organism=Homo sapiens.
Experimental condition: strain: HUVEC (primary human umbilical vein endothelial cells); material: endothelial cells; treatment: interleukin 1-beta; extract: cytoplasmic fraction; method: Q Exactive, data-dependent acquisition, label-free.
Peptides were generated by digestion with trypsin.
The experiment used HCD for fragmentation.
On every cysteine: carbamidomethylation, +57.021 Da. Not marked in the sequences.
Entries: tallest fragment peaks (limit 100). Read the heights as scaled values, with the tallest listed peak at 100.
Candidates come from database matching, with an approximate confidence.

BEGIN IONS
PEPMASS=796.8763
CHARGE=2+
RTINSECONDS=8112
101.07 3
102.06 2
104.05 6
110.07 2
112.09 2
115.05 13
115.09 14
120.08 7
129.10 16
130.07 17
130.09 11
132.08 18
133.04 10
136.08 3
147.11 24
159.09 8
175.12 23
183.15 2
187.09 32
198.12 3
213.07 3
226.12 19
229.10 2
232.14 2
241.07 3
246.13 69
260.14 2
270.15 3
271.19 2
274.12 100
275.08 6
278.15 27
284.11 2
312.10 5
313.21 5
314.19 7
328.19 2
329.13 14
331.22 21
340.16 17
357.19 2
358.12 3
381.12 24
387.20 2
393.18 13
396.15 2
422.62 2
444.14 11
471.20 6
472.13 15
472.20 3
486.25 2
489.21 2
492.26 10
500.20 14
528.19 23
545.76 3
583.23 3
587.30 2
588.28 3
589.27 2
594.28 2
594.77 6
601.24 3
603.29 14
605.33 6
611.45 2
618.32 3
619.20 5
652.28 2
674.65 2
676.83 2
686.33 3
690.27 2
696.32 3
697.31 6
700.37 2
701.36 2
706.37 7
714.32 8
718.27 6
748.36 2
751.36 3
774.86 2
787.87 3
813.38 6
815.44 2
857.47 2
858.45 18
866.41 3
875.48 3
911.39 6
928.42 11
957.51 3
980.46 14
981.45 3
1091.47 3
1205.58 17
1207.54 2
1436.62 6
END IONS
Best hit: SWLPQNCTLVDMK isolated at M+1 - 90%
Elemental formula: C69H110N18O21S2
Share of listed intensity explained: 52%
Bond coverage: 10 of 12
Taxon: Homo sapiens
Neutral mass: 1591.738 Da (M+1 peak)
Residues whose order the peaks leave open: S1-W2, P4-Q5
Fragment ions: b2 (274.12), a2 (246.13), y2 (278.15), y1 (147.11), int. PQ (226.12), y10 (1205.58), int. PQN (340.16), y1-H2O (129.10), y8 (980.46), int. PQNC (500.20), y10²⁺ (603.29), y3 (393.18), y1-NH3 (130.09), y4 (492.26), imm(C(cam)) (133.04), imm(W) (159.09), int. PQNCTL (714.32), y6 (706.37), y10-NH3²⁺ (594.77), int. NC (275.08), imm(M) (104.05), y5 (605.33), prec-NH3²⁺ (787.87), imm(Q) (101.07), y9-NH3 (1091.47), y9-H2O²⁺ (545.76), int. PQ-CO (198.12), y7 (866.41), int. NCTL (489.21), y2-H2O (260.14), b3 (387.20), int. LVD (328.19), y10-H2O²⁺ (594.28)